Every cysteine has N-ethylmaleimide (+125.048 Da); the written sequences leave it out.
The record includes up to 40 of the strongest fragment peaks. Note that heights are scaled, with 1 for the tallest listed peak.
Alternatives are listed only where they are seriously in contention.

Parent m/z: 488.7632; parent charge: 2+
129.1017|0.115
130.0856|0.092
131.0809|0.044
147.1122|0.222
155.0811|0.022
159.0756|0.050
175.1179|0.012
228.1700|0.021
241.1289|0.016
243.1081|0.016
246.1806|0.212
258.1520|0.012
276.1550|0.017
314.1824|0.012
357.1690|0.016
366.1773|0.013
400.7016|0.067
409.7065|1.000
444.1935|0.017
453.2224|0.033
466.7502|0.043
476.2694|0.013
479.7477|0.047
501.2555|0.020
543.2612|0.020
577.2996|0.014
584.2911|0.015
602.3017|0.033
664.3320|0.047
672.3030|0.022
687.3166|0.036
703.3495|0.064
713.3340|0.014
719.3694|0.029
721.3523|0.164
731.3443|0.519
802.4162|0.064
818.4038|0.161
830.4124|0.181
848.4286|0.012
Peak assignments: 129.10 = y1-H2O; 130.09 = y1-NH3; 147.11 = y1; 228.17 = y2-H2O; 241.13 = b2-NH3; 246.18 = y2; 258.15 = b2; 357.17 = b6-H2O 2+; 366.18 = b6 2+; 476.27 = y4; 501.26 = b4; 584.29 = b5-H2O; 602.30 = b5; 703.35 = a6; 713.33 = b6-H2O; 719.37 = y6; 731.34 = b6; 802.42 = a7; 830.41 = b7
Match: TRGWTEVK
Confidence in the match: 99%
Not ruled out: none found
Molecular formula: C43H69N13O13; Theoretical neutral mass: 975.5138 Da; Precursor error: -2.0 ppm; Matched intensity: 47%; Bonds covered: 5 of 7; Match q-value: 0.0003; Neutral mass: 975.512 Da; Order not shown by the fragments: T1-R2, G3-W4
Another precursor seems to contribute: ASPGSAMVEK [z=2] - 159.08 = b2; 276.16 = y2; 577.30 = y5; 664.33 = y6; 721.35 = y7; 818.40 = y8

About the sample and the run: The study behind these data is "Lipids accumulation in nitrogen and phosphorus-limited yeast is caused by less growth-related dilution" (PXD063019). Species in the dataset: Yarrowia lipolytica and Rhodotorula toruloides. Experimental condition: strain: IFO0880; material: cells; method: label-free data-dependent acquisition, Orbitrap Fusion Lumos. The protein sample was treated with trypsin for digestion. MS2 fragmentation method: HCD.